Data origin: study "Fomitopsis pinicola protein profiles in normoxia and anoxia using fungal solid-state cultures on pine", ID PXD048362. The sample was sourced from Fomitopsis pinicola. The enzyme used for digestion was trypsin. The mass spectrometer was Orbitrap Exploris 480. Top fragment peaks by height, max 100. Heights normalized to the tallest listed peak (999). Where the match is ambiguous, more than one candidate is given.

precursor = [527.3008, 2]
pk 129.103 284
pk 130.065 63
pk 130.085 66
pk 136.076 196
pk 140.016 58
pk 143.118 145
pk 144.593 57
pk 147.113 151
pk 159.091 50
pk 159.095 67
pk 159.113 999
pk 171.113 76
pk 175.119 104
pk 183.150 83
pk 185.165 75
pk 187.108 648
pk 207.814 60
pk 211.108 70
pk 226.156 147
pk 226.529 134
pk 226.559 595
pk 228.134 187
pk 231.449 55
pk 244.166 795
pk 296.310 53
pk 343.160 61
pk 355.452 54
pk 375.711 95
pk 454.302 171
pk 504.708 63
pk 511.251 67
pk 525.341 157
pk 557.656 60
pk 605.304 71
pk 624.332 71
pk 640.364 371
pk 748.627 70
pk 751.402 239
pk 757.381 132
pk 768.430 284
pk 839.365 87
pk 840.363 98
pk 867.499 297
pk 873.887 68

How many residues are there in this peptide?
Residue count: 10.

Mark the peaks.
* 147.113 = y1
* 244.166 = y2
* 454.302 = y4
* 525.341 = y5
* 640.364 = y6
* 768.430 = y7
* 867.499 = y8
* 187.108 = b2
* 129.103 = y1-H2O
* 130.085 = y1-NH3
* 226.156 = y2-H2O
* 751.402 = y7-NH3
* 375.711 = y7-H2O++
* 511.251 = b5-H2O
* 159.113 = a2
* 228.134 = internal VQ
* 343.160 = internal VQD

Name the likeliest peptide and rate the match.
SVVQDAPIPK - 0.99

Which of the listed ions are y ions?
y1, y2, y4, y5, y6, y7 and y8.

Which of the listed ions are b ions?
b2.

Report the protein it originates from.
Succinyl-CoA:3-ketoacid-coenzyme A transferase (FOMPIDRAFT_158854, S8EPL1, Fomitopsis schrenkii), residues 31 to 40.

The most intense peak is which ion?
The peak at m/z 159.113 is a2: the first 2 residues (SV), charge 1+, minus CO.